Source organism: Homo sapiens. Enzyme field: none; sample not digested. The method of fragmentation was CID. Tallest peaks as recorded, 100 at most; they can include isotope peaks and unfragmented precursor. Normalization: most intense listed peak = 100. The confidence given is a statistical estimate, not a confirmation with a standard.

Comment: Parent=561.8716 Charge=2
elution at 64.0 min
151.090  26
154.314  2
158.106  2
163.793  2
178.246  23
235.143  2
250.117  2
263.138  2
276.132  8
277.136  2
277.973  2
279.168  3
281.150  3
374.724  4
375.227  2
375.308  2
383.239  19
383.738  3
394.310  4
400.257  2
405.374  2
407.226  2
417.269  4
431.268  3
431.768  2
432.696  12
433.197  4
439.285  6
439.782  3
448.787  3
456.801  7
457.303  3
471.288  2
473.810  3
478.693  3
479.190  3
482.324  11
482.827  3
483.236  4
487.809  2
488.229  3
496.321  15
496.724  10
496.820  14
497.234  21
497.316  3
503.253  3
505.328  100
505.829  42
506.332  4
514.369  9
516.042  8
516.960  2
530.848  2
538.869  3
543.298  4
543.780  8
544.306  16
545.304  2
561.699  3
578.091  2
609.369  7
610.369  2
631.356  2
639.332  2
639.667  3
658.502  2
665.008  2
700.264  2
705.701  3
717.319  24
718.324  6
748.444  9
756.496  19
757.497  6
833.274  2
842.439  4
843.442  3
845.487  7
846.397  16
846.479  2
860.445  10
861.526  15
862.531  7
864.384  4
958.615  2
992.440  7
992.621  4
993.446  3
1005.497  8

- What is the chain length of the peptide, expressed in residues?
  Length: 9 residues.

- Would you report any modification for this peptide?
  No, nothing to report.

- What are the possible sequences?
  * IPRLERILL | 99%

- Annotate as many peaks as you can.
  b6-NH3++ (374.724), b6-NH3++ M+1 (375.227), b6++ (383.239), b6++ M+1 (383.738), b7-NH3++ (431.268), b7-NH3++ M+1 (431.768), b7++ (439.782), y7++ (456.801), y7++ M+1 (457.303), b8-NH3++ (487.809), b8++ (496.321), b8++ M+1 (496.820), y8++ (505.328), y8++ M+1 (505.829), y8++ M+2 (506.332), y4 (514.369), b5 (609.369), b5 M+1 (610.369), b6-NH3 (748.444), y6 (756.496), y6 M+1 (757.497), b7-NH3 (861.526), b7-NH3 M+1 (862.531), y8-NH3 (992.621)

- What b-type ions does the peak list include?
  b5, b6, b7 and b8.